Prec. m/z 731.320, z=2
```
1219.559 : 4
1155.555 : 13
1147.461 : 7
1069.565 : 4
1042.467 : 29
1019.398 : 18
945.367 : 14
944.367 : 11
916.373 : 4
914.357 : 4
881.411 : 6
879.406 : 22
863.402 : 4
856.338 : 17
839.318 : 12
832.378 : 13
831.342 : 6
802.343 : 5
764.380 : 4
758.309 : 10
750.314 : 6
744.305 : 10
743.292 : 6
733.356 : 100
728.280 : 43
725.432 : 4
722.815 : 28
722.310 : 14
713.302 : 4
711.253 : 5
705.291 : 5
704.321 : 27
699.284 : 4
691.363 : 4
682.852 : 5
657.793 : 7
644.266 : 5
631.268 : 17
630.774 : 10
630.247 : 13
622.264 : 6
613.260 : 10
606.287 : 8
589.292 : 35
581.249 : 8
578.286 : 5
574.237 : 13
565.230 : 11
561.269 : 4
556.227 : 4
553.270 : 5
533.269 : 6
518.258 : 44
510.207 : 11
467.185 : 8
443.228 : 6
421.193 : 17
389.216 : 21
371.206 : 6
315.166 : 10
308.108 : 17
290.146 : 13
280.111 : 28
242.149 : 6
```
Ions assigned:
* 290.146 = y2
* 389.216 = y3
* 518.258 = y4
* 589.292 = y5
* 728.280 = y6
* 856.338 = y7
* 1019.398 = y8
* 510.207 = y8++
* 1147.461 = y9
* 574.237 = y9++
* 630.774 = y10++
* 315.166 = b3
* 443.228 = b4
* 606.287 = b5
* 944.367 = b8
* 371.206 = y3-H2O
* 711.253 = y6-NH3
* 839.318 = y7-NH3
* 565.230 = y9-H2O++
* 622.264 = y10-NH3++
* 916.373 = a8
* 722.310 = precursor-H2O++
* 533.269 = int(IQYQ)
Best match: SNIQYQDAEVDR with an aluminium ion in place of three protons (+23.958 Da) (unlocalised) [highly likely]

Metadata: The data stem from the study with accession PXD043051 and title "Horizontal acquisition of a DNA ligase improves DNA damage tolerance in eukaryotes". Origin (species): Adineta vaga. Experimental condition: material: whole animal soluble protein extract. The protease used was trypsin. What were the spectra measured on? timsTOF Pro.